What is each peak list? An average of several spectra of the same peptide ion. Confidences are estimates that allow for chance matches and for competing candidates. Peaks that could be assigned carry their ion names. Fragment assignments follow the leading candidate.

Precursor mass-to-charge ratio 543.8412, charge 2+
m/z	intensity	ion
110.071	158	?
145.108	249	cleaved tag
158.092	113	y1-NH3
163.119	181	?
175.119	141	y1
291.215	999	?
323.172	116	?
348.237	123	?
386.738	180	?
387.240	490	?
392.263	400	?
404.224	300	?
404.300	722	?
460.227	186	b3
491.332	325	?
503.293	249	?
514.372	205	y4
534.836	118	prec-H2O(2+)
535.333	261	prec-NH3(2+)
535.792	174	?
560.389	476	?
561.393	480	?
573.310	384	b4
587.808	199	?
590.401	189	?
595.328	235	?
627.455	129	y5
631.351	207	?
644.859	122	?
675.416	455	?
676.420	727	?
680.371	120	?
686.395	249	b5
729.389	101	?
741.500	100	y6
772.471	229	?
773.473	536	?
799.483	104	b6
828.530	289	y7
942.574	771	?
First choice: [iTRAQ4plex]-NSNIIIIR [0.99]
Modified residues: an iTRAQ 4-plex tag on the N-terminus; Chemical formula: C45[13C]3H87N14[15N]O13; Monoisotopic mass: 1085.6679 Da; Backbone bonds with an ion: 7 of 7; Organism: Plasmodium falciparum; Residues whose order the peaks leave open: none

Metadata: Material from Plasmodium falciparum was analysed. Fragmentation mode: HCD.